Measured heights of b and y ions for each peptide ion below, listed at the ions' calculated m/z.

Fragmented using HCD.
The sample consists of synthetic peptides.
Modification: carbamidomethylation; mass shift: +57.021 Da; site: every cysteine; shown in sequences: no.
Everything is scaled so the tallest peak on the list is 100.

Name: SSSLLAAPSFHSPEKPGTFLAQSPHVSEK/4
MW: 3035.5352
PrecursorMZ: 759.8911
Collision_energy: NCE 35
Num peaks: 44
147.113 28 y1
175.071 42 b2
262.103 57 b3
276.155 11 y2
300.161 4 y5++
363.187 100 y3
375.187 48 b4
392.203 5 y7++
456.233 16 y8++
462.256 40 y4
488.271 23 b5
491.751 6 y9++
548.293 4 y10++
559.309 9 b6
599.315 29 y5
621.828 4 y11++
672.351 4 y12++
692.688 7 y19+++
696.367 92 y6
709.369 3 b21+++
749.388 46 y14++
770.394 8 b15++
783.400 60 y7
803.073 64 y22+++
813.417 22 b24+++
813.436 22 y15++
814.430 8 b9
826.752 34 y23+++
850.431 32 y24+++
888.126 21 y25+++
911.458 39 y8
926.484 46 y17++
961.499 9 b10
970.000 33 y18++
982.495 86 y9
1038.529 24 y19++
1095.579 35 y10
1155.579 8 y21++
1204.106 26 y22++
1242.648 15 y11
1275.143 6 y24++
1400.717 6 y13
1497.770 33 y14
1851.960 4 y17

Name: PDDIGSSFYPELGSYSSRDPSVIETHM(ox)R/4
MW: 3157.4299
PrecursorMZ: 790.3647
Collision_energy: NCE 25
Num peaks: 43
175.119 6 y1
213.087 15 b2
280.634 7 y4++
322.154 3 y2
328.114 49 b3
345.155 3 y5++
401.697 11 y6++
441.198 30 b4
451.232 4 y7++
459.213 7 y3
498.219 9 b5
543.274 19 y9++
560.261 15 y4
565.270 3 y14+++
585.251 15 b6
594.281 7 y15+++
613.288 10 y16+++
650.983 15 y17+++
672.284 10 b7
678.838 3 y11++
689.304 18 y5
722.354 6 y12++
726.348 100 y19+++
765.870 20 y13++
780.702 31 y20+++
802.388 19 y6
819.352 31 b8
829.725 5 y21+++
847.402 13 y14++
858.736 5 y22+++
887.747 5 y23+++
890.918 17 y15++
906.754 13 y24+++
919.429 64 y16++
975.971 23 y17++
982.415 30 b9
1037.455 6 b19++
1040.492 10 y18++
1085.541 6 y9
1089.018 67 y19++
1170.550 9 y20++
1179.032 4 b22++
1208.511 15 b11

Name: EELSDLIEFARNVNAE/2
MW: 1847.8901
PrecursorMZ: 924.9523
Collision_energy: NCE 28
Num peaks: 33
148.060 5 y1
219.098 13 y2
259.092 41 b2
333.140 23 y3
372.177 19 b3
432.209 2 y4
459.209 6 b4
546.252 3 y5
574.235 23 b5
652.330 3 b11++
687.320 37 b6
702.353 37 y6
709.352 11 b12++
758.886 7 b13++
773.390 39 y7
795.910 1 y14++
800.404 15 b7
815.907 7 b14++
851.426 12 b15++
920.458 48 y8
929.446 8 b8
1049.501 100 y9
1076.515 4 b9
1147.552 3 b10
1162.585 58 y10
1275.669 18 y11
1303.653 8 b11
1390.696 14 y12
1417.696 6 b12
1477.728 19 y13
1516.764 20 b13
1590.812 4 y14
1630.807 3 b14